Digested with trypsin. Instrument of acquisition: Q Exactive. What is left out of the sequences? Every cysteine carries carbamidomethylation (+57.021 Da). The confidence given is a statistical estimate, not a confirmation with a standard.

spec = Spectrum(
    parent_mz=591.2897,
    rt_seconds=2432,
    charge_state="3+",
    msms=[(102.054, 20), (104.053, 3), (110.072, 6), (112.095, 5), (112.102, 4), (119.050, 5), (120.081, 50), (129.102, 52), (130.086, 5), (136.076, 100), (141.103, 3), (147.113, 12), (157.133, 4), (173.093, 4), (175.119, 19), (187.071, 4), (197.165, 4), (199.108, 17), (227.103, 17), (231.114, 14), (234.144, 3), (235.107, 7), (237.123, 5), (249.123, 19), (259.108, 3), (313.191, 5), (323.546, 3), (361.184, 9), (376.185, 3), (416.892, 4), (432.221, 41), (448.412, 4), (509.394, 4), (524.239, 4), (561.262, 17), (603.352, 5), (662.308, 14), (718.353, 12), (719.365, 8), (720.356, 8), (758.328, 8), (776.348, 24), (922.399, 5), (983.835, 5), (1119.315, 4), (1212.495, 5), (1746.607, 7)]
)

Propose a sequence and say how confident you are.
1. KLDFVETYNTEAGER [near certain, 99%]

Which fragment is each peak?
Y immonium 136.076; F immonium 120.081; y4 432.221; y7 776.348; E immonium 102.054; y1 175.119; y5 561.262; y6 662.308; y3 361.184; b5 603.352; y8-NH3 922.399; GE internal 187.071; LDF internal 376.185

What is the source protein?
Cysteine desulfurase (TPE_0457, S5ZY64, Treponema pedis), residues 309 to 323.